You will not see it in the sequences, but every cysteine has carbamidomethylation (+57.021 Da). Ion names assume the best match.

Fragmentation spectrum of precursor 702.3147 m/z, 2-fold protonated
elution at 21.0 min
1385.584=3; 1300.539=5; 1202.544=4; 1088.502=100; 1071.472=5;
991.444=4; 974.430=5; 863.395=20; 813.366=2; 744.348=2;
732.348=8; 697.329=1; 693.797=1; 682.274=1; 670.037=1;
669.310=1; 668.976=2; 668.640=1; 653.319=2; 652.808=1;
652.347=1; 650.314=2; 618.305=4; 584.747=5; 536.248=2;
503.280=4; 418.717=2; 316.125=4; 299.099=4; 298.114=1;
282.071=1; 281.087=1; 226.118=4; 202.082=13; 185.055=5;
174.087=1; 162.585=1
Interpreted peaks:
mz,ion
503.280,y4
618.305,y5 +D
732.348,y6 +N
863.395,y7 +M
991.444,y8 +Q
1088.502,y9 +P
1202.544,y10 +N
202.082,b2 +NS
316.125,b3 +N
974.430,y8-NH3
1071.472,y9-NH3
536.248,y9-NH3²⁺
185.055,b2-NH3
298.114,b3-H2O
299.099,b3-NH3
174.087,a2
693.797,parent-NH3²⁺
226.118,int(PQ)
Peptide: NSNPQMNDNLEK
Probability: 99%
Monoisotopic mass: 1402.6147 Da
Share of listed intensity explained: 84%
Precursor neutral mass: 1402.615 Da
Residues the ladder does not order: N1-S2, N9-K12

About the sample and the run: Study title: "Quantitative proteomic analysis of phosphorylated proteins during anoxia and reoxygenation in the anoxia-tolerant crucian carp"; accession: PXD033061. The sample was obtained from Carassius carassius. Recorded for this sample: material: brain; extract: phosphopeptides (TiO2 enrichment). Digestion enzyme: trypsin. Measurements were performed with Q Exactive as the instrument.